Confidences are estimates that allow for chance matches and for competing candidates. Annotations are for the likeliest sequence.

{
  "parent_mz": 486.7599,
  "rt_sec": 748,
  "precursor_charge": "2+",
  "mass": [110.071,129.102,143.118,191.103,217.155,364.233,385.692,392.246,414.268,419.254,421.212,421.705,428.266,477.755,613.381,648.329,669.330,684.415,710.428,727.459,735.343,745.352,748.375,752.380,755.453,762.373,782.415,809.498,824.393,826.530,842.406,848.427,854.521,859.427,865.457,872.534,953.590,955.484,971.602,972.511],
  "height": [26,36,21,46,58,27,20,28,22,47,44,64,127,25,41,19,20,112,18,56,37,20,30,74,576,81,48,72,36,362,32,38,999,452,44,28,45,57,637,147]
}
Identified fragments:
y2: 191.10
y6: 648.33
y7: 762.37
y8: 859.43
b7: 782.42
y7-NH3: 745.35
y8-NH3: 842.41
y8-H2O^2: 421.21
y8-NH3^2: 421.71
b8-H2O: 865.46
precursor-H2O^2: 477.76
precursor: 972.51
Peptide matches:
- LPNKSNQTA, probability 99%
Modified residues: none
Formula: C40H69N13O15
Monoisotopic mass: 971.5036 Da
Intensity explained: 22%
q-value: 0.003
Species: Homo sapiens

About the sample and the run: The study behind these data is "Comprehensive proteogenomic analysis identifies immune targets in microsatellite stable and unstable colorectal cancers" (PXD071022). The sample was obtained from Homo sapiens. Sample conditions: material: primary tumor tissue (colon); clinical group: colorectal adenocarcinoma; extract: HLA class I peptides (W6/32 immunoprecipitation). The samples were not digested with a protease. Instrument of acquisition: Orbitrap Ascend.